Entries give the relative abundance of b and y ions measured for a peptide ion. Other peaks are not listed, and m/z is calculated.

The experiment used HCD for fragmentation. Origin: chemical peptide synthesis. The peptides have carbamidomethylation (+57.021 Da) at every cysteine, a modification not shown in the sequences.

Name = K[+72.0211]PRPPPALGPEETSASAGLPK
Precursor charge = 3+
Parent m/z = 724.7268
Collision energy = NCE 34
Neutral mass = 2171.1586
mass	RelativeIntensity	annotation
147.113	18	y(1)
243.158	2	y(5)(2+)
244.166	55	y(2)
276.169	11	b(4)(2+)
298.176	3	b(2)
322.192	4	y(7)(2+)
324.695	13	b(5)(2+)
357.250	4	y(3)
373.221	4	b(6)(2+)
408.740	15	b(7)(2+)
414.271	9	y(4)
454.277	15	b(3)
465.282	5	b(8)(2+)
485.308	7	y(5)
493.793	12	b(9)(2+)
542.319	2	b(10)(2+)
572.340	16	y(6)
593.801	24	y(12)(2+)
606.840	9	b(11)(2+)
622.312	3	y(13)(2+)
643.377	14	y(7)
730.409	34	y(8)
816.473	74	b(7)
831.457	37	y(9)
929.557	70	b(8)
960.500	34	y(10)
986.578	100	b(9)
1089.542	17	y(11)
1186.595	15	y(12)
1212.674	6	b(11)
1243.616	17	y(13)

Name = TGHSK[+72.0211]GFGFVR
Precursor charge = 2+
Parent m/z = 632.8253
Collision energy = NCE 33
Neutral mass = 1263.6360
mass	RelativeIntensity	annotation
159.076	1	b(2)
175.119	18	y(1)
274.187	3	y(2)
296.135	27	b(3)
383.167	8	b(4)
421.256	1	y(3)
478.277	9	y(4)
485.261	1	y(8)(2+)
553.791	47	y(9)(2+)
582.301	9	y(10)(2+)
583.283	4	b(5)
625.346	6	y(5)
640.305	2	b(6)
682.367	42	y(6)
787.373	2	b(7)
844.395	2	b(8)
882.483	39	y(7)
969.515	100	y(8)
991.463	3	b(9)
1090.532	1	b(10)
1106.574	3	y(9)
1163.596	1	y(10)

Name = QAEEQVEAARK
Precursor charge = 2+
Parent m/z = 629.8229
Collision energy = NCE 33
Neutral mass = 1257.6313
mass	RelativeIntensity	annotation
147.113	100	y(1)
200.103	74	b(2)
329.146	66	b(3)
458.188	49	b(4)
586.247	8	b(5)
814.358	13	b(7)
885.395	14	b(8)
956.432	9	b(9)

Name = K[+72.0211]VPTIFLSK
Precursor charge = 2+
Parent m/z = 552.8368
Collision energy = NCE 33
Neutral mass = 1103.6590
mass	RelativeIntensity	annotation
147.113	22	y(1)
234.145	8	y(2)
300.192	17	b(2)
347.229	8	y(3)
397.245	3	b(3)
403.245	18	y(7)(2+)
494.297	17	y(4)
607.381	9	y(5)
708.429	8	y(6)
805.482	100	y(7)
904.550	3	y(8)

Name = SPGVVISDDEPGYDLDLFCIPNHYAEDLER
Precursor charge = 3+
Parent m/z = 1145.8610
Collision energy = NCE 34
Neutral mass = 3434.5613
mass	RelativeIntensity	annotation
175.119	22	y(1)
185.092	16	b(2)
242.114	41	b(3)
304.162	4	y(2)
341.182	32	b(4)
417.246	18	y(3)
440.250	25	b(5)
516.741	9	y(8)(2+)
532.273	6	y(4)
553.334	11	b(6)
622.289	9	y(10)(2+)
640.366	5	b(7)
732.352	13	y(6)
888.922	5	y(14)(2+)
895.416	15	y(7)
999.463	10	b(10)
1032.474	12	y(8)
1146.517	11	y(9)
1219.060	10	y(20)(2+)
1243.570	100	y(10)
1356.654	12	y(11)
1442.124	6	y(24)(2+)
1516.685	14	y(12)
1659.738	4	b(16)
1663.753	15	y(13)
1776.837	6	y(14)

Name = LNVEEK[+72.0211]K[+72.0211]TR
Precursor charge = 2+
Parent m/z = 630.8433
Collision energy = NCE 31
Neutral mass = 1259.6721
mass	RelativeIntensity	annotation
175.119	14	y(1)
228.134	100	b(2)
276.167	19	y(2)
327.203	15	b(3)
338.703	1	y(4)(2+)
393.206	1	b(6)(2+)
403.224	3	y(5)(2+)
456.245	4	b(4)
467.746	2	y(6)(2+)
476.283	25	y(3)
517.280	7	y(7)(2+)
574.301	1	y(8)(2+)
585.288	1	b(5)
676.399	29	y(4)
785.404	1	b(6)
805.441	56	y(5)
934.484	81	y(6)
985.520	1	b(7)
1033.552	53	y(7)
1086.568	1	b(8)
1147.595	12	y(8)

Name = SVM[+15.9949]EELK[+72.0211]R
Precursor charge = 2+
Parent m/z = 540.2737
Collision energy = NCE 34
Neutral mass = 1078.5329
mass	RelativeIntensity	annotation
175.119	50	y(1)
187.108	35	b(2)
334.143	12	b(3)
375.235	26	y(2)
447.223	22	y(6)(2+)
488.319	52	y(3)
496.758	2	y(7)(2+)
617.362	57	y(4)
746.404	100	y(5)
893.440	86	y(6)

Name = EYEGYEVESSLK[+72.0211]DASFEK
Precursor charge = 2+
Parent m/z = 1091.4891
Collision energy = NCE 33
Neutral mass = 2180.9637
mass	RelativeIntensity	annotation
147.113	16	y(1)
276.155	10	y(2)
293.113	65	b(2)
422.156	10	b(3)
423.224	20	y(3)
479.177	32	b(4)
510.256	44	y(4)
581.293	65	y(5)
642.241	10	b(5)
696.320	58	y(6)
771.283	10	b(6)
896.436	55	y(7)
1009.520	28	y(8)
1096.552	36	y(9)
1183.584	76	y(10)
1312.627	100	y(11)
1411.695	56	y(12)
1540.738	33	y(13)
1703.801	10	y(14)
1760.823	16	y(15)

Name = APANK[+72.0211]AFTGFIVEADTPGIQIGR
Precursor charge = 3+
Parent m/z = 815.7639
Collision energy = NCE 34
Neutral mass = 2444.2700
mass	RelativeIntensity	annotation
169.097	2	b(2)
175.119	10	y(1)
232.140	11	y(2)
240.134	2	b(3)
345.224	8	y(3)
354.177	2	b(4)
370.724	18	y(7)(2+)
421.248	3	y(8)(2+)
437.227	3	b(8)(2+)
465.738	4	b(9)(2+)
473.283	13	y(4)
539.272	6	b(10)(2+)
554.293	13	b(5)
586.367	4	y(5)
595.814	5	b(11)(2+)
625.330	9	b(6)
643.389	15	y(6)
645.348	1	b(12)(2+)
740.441	100	y(7)
772.399	8	b(7)
841.489	42	y(8)
853.425	1	b(16)(2+)
873.446	6	b(8)
930.462	31	b(18)(2+)
930.468	31	b(9)
956.516	40	y(9)
1027.553	31	y(10)
1046.557	6	y(19)(2+)
1077.536	43	b(10)
1156.596	32	y(11)
1190.620	21	b(11)
1255.664	15	y(12)
1289.689	2	b(12)
1368.748	1	y(13)
1418.731	1	b(13)

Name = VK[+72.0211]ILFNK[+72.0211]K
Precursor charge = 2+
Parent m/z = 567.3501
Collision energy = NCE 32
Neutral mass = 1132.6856
mass	RelativeIntensity	annotation
147.113	9	y(1)
300.192	100	b(2)
347.229	15	y(2)
413.276	24	b(3)
461.272	23	y(3)
494.297	1	b(7)(2+)
517.816	6	y(7)(2+)
526.360	3	b(4)
608.340	41	y(4)
673.428	1	b(5)
721.424	63	y(5)
787.471	1	b(6)
834.508	76	y(6)
987.587	1	b(7)
1034.625	6	y(7)

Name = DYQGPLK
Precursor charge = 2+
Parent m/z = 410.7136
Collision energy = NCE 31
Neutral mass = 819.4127
mass	RelativeIntensity	annotation
147.113	76	y(1)
260.197	16	y(2)
271.668	2	y(5)(2+)
279.098	23	b(2)
353.200	7	y(6)(2+)
357.250	21	y(3)
407.156	3	b(3)
414.271	100	y(4)
464.178	2	b(4)
542.330	64	y(5)
561.230	1	b(5)
674.314	2	b(6)
705.393	6	y(6)

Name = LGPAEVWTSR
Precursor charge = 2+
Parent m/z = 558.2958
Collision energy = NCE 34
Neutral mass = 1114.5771
mass	RelativeIntensity	annotation
171.113	14	b(2)
175.119	32	y(1)
262.151	8	y(2)
268.166	8	b(3)
339.203	3	b(4)
363.199	22	y(3)
468.245	4	b(5)
473.243	66	y(8)(2+)
501.754	7	y(9)(2+)
549.278	87	y(4)
648.346	82	y(5)
777.389	100	y(6)
848.426	91	y(7)
945.479	24	y(8)
1002.500	44	y(9)